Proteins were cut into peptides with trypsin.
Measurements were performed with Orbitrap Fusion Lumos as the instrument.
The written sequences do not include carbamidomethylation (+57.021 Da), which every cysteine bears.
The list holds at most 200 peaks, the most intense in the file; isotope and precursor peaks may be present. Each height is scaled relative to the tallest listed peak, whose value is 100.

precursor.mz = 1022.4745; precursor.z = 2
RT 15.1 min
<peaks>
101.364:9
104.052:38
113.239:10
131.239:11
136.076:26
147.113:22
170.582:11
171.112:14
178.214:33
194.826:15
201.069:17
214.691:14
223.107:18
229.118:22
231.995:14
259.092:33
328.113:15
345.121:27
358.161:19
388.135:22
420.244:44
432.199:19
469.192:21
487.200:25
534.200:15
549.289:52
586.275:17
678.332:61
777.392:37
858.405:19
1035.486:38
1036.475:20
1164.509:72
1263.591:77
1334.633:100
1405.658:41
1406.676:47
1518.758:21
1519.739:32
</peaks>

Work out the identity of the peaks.
y1 at 147.113, y4 at 420.244, y5 at 549.289, y6 at 678.332, y7 at 777.392, y9 at 1035.486, y10 at 1164.509, y11 at 1263.591, y12 at 1334.633, y13 at 1405.658, y14 at 1518.758, b4-18 at 345.121, internal AV at 171.112, internal VE at 229.118, internal EE at 259.092, internal VEE at 358.161, internal EEE at 388.135, internal VEEE at 487.200, immonium M at 104.052, immonium Y at 136.076

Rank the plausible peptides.
GSMSYLAAVEEEVEESSVK
Est. probability: 99%

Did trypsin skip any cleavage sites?
No missed sites.

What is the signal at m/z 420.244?
mz=420.244; ion=y4; description=the last 4 residues (SSVK), charge 1+